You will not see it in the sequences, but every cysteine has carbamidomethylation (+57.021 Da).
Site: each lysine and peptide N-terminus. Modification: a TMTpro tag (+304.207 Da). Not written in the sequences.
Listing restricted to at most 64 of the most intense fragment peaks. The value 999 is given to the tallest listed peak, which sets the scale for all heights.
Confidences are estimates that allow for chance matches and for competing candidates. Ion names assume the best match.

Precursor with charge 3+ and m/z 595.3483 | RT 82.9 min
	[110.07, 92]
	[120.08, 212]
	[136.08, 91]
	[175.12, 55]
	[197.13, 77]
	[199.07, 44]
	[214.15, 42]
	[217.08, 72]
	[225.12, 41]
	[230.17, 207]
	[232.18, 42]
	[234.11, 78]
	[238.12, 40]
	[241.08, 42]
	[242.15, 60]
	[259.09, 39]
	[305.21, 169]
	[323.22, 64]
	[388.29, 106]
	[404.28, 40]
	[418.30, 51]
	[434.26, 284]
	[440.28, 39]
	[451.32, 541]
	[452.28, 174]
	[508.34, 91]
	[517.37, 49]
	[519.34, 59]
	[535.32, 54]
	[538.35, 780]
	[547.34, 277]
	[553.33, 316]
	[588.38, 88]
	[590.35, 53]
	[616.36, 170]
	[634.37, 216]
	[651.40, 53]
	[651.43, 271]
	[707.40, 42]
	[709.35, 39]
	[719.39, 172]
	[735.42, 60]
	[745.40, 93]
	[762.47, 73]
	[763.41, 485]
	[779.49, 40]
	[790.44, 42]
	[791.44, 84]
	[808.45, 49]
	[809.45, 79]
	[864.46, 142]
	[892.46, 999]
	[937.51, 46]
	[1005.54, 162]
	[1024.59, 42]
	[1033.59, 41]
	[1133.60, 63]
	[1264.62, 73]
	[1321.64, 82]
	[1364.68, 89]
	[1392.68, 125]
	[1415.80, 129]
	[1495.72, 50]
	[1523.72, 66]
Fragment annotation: 892.46 -> b5; 538.35 -> y2; 451.32 -> y1; 763.41 -> b4; 434.26 -> b1; 547.34 -> b2; 651.43 -> y3; 634.37 -> b3; 616.36 -> b3-H2O; 305.21 -> cleaved tag; 1005.54 -> b6; 864.46 -> a5; 745.40 -> b4-H2O; 762.47 -> y4-NH3; 217.08 -> int(SE); 1133.60 -> b7; 242.15 -> int(LQ); 735.42 -> a4; 519.34 -> a2; 199.07 -> int(SE-H2O); 241.08 -> int(EE-H2O); 214.15 -> int(LQ-CO); 779.49 -> y4; 259.09 -> int(EE)
Call: EISEELQISK (prob. 99%)
PTMs: only the fixed ones; Monoisotopic mass: 1783.0224 Da; Mass error: +0.4 ppm; Backbone bonds with an ion: 9 of 9; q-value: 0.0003; Protein: EPM2A-interacting protein 1 (Epm2aip1, Q8VEH5); Species: Mus musculus; Observed mass: 1783.023 Da; Residues whose order the peaks leave open: none

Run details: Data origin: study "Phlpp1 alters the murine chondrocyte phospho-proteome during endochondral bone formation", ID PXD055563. Sample origin: Mus musculus. Sample details: material: chondrocytes; extract: total protein (unenriched); fraction: 10. The proteins were cleaved with trypsin. Instrument = Orbitrap Fusion Lumos.